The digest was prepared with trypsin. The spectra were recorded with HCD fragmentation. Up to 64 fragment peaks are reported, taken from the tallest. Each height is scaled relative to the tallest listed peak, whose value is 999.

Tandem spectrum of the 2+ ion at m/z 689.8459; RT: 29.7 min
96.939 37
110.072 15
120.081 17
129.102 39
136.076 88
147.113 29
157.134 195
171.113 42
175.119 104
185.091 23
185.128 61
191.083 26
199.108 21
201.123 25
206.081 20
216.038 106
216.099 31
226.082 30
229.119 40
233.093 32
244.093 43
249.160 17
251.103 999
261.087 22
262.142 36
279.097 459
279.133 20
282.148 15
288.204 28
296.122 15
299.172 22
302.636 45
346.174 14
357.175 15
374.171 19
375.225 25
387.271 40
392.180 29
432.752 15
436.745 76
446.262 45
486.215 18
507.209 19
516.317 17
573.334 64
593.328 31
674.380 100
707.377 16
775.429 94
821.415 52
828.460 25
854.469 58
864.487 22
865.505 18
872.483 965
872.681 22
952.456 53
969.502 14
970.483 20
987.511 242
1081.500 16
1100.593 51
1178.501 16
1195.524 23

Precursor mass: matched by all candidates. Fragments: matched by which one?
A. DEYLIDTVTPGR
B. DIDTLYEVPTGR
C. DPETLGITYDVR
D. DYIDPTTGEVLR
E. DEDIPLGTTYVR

Candidate D. Matching the b and y ions to the spectrum gives 1 for A, 3 for B, 1 for C, 14 for D and 1 for E.

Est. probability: 0.99
Marked peaks:
175.119 y1+
288.204 y2+
387.271 y3+
516.317 y4+
573.334 y5+
674.380 y6+
775.429 y7+
872.483 y8+
436.745 y8++
987.511 y9+
1100.593 y10+
279.097 b2+
392.180 b3+
507.209 b4+
854.469 y8-H2O+
969.502 y9-H2O+
970.483 y9-NH3+
261.087 b2-H2O+
374.171 b3-H2O+
251.103 a2+
171.113 internal PT-CO
199.108 internal PT
201.123 internal ID-CO
229.119 internal ID
357.175 internal PTTG
486.215 internal PTTGE
136.076 immonium Y
Likely also present: AINEMNNFALDK/2 at m/z 690.33, with y1+ 147.113, b2+ 185.128, y2+ 262.142, b3+ 299.172, y3+ 375.225, y4+ 446.262, y5+ 593.328, y6+ 707.377, y7+ 821.415, y8+ 952.456, y9+ 1081.500